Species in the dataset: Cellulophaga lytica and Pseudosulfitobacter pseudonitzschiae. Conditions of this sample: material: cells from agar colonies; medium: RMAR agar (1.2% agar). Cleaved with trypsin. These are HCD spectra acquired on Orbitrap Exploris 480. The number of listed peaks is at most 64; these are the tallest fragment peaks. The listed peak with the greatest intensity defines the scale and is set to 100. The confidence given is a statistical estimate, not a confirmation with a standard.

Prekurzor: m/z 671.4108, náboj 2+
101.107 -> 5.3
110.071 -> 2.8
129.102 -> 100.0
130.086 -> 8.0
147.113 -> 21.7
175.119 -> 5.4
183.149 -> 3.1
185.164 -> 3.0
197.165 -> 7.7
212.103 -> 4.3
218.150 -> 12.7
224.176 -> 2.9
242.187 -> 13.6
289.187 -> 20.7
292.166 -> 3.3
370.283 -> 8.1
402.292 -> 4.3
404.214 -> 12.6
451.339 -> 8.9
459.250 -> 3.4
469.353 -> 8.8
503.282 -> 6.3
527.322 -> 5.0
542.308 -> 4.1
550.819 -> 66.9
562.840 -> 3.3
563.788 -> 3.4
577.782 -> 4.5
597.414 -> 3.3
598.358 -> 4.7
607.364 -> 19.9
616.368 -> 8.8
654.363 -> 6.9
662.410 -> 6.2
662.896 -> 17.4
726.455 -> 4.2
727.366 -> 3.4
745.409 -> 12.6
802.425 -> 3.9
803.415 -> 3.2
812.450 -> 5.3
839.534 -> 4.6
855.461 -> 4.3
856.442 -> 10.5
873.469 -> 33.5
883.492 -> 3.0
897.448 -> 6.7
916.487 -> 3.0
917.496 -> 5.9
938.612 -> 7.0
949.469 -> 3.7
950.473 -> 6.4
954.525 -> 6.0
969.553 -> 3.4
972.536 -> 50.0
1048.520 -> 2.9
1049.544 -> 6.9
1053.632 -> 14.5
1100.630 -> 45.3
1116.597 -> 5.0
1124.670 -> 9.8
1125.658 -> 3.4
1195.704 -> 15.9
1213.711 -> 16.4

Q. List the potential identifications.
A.
* KIKVQELVDAAK: 0.99

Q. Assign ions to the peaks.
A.
a1: 101.107
y1-H2O: 129.102
y1-NH3: 130.086
y1: 147.113
y2: 218.150
b2-H2O: 224.176
b2: 242.187
y3: 289.187
b3: 370.283
y4: 404.214
b4-H2O: 451.339
b4: 469.353
y5: 503.282
b9²⁺: 527.322
y10-NH3²⁺: 542.308
y10²⁺: 550.819
b10²⁺: 562.840
b5: 597.414
b11²⁺: 598.358
y11²⁺: 607.364
y6: 616.368
precursor-H2O²⁺: 662.410
precursor-NH3²⁺: 662.896
b6: 726.455
y7: 745.409
b7: 839.534
y8-H2O: 855.461
y8-NH3: 856.442
y8: 873.469
b8: 938.612
y9-H2O: 954.525
y9: 972.536
b9: 1053.632
y10: 1100.630
b10: 1124.670
b11: 1195.704
y11: 1213.711